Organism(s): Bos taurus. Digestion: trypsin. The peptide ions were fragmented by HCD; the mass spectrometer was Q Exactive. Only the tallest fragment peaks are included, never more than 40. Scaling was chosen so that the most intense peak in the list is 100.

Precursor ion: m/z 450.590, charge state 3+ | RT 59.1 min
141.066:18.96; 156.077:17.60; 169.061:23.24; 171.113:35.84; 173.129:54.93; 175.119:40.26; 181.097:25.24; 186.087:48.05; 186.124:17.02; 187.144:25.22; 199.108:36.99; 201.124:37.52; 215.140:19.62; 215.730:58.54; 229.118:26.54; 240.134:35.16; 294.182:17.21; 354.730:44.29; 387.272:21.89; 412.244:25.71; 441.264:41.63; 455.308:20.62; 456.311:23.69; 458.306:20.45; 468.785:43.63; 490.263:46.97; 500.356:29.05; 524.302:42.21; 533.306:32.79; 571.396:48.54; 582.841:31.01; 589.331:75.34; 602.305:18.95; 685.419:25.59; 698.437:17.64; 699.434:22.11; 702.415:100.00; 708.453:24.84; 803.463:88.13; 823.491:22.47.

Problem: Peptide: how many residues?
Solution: Peptide length = 12 residues.

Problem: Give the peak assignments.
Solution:
169.061: b2-NH3
175.119: y1
186.087: b2
354.730: y6 2+
387.272: y3
412.244: y7 2+
468.785: y8 2+
500.356: y4
524.302: y9-H2O 2+
533.306: y9 2+
571.396: y5
582.841: y10 2+
708.453: y6

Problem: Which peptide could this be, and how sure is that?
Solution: ANVELDHAILVR
Chance of being right: 0.99

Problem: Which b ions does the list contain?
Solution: b2.

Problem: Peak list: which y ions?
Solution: y1, y3, y4, y5, y6, y7, y8, y9 and y10.

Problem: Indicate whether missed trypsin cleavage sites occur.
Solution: There are none.

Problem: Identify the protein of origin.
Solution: Transducin beta-like protein 2 (TBL2, Q0P5H6), residues 132 to 143.